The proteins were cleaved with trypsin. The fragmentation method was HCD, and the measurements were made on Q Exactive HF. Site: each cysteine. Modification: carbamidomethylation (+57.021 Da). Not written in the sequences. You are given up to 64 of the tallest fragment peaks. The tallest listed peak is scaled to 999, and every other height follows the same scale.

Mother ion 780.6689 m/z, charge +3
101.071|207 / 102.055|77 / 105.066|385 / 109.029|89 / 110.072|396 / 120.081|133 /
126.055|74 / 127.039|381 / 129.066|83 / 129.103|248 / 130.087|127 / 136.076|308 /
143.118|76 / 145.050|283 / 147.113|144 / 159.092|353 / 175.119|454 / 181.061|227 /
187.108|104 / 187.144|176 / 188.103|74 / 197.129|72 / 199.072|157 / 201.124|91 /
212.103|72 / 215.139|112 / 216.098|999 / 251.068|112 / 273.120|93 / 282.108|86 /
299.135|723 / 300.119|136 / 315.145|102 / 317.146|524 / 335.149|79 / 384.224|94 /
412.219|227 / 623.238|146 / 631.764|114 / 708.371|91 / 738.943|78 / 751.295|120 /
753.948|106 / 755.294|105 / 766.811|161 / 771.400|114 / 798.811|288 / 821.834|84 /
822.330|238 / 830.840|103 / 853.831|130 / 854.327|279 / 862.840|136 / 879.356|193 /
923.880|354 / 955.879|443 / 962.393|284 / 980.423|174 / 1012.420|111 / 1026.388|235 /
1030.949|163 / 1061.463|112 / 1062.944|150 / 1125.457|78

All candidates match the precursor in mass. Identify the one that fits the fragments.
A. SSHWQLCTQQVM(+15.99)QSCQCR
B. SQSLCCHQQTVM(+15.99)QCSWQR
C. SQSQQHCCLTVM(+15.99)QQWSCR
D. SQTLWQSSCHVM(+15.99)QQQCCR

Candidate D, SQTLWQSSCHVM(+15.99)QQQCCR. Totals of matched b and y ions: 3 for A, 3 for B, 4 for C and 16 for D.

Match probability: 0.99
Fragment matches:
Q immonium: 101.071
H immonium: 110.072
W immonium: 159.092
y1: 175.119
internal TL-CO: 187.144
a2: 188.103
internal TL-H2O: 197.129
b2-NH3: 199.072
internal TL: 215.139
b2: 216.098
b3-H2O: 299.135
b3-NH3: 300.119
internal WQ: 315.145
b3: 317.146
y2: 335.149
b4-H2O: 412.219
y4: 623.238
y9++: 631.764
y5: 751.295
y11++: 755.294
y12-CH4SO++: 766.811
y12++: 798.811
y13-CH4SO++: 830.840
y13-H2O++: 853.831
y13-NH3++: 854.327
y13++: 862.840
y6: 879.356
y14-CH4SO++: 923.880
y14++: 955.879
y7-CH4SO: 962.393
y15-CH4SO++: 980.423
y15++: 1012.420
y7: 1026.388
y16-CH4SO++: 1030.949
y8-CH4SO: 1061.463
y16++: 1062.944
y8: 1125.457